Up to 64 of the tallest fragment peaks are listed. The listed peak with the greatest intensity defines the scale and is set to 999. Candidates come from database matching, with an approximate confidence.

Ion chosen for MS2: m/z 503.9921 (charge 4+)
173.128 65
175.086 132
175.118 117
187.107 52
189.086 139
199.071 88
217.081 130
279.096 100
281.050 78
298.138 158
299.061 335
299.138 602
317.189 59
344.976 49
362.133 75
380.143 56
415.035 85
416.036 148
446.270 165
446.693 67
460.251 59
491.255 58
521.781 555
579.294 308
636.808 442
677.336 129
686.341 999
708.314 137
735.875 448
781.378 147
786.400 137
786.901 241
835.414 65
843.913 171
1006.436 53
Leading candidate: YYDTVVDDARHTMTVAR, high
Modifications: none
Molecular formula: C86H133N25O29S
Precursor error: -1.4 ppm
Cleavages seen: 9 of 16
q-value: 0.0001
Precursor neutral mass: 2011.939 Da
Residues the ladder does not order: A9-M13, T14-A16
Labelled peaks: y(12) 2+ 686.34 | a(2) 299.14 | y(9) 2+ 521.78 | y(13) 2+ 735.88 | y(11) 2+ 636.81 | y(10) 2+ 579.29 | y(14) 2+ isotope 786.90 | y(15) 2+ 843.91 | y(4) 446.27 | int DT-CO 189.09 | y(14) 2+ 786.40 | int DT 217.08 | y(12)-H2O 2+ 677.34 | y(1) 175.12 | int YD 279.10 | int DT-H2O 199.07 | int YDT-H2O 362.13 | int YDT 380.14

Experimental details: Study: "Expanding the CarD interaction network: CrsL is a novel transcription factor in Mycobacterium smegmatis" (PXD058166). Sample organism: Mycolicibacterium smegmatis. Peptides were produced with trypsin as the protease. Acquisition: HCD on Orbitrap Fusion Lumos.